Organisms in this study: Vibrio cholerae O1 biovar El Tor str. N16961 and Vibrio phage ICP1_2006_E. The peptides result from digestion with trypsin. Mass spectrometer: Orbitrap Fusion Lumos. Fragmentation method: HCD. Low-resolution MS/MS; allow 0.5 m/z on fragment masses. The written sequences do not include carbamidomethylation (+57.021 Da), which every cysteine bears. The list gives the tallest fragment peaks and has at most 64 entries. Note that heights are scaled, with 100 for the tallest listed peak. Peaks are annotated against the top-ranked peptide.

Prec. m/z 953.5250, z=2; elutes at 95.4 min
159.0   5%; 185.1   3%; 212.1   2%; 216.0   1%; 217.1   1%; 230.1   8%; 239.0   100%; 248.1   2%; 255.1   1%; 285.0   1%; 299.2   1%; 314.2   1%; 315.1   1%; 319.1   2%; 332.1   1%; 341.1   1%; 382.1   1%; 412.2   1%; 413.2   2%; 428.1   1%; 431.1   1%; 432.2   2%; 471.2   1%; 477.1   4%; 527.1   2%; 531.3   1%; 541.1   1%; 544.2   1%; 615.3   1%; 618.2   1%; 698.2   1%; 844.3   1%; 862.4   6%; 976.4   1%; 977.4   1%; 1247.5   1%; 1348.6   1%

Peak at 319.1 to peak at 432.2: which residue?
The spacing comes out at 113.1. That corresponds to leucine or isoleucine (L/I), residue mass 113.1.

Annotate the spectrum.
319.1 = y_3, 432.2 = y_4, 862.4 = y_8, 159.0 = b_2

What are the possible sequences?
TGAINTTTAVNPFSVLATK [very high]

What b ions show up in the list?
b2.

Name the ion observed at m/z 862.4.
The peak at m/z 862.4 is the ion y_8, which here means the last 8 residues (PFSVLATK), charge 1+.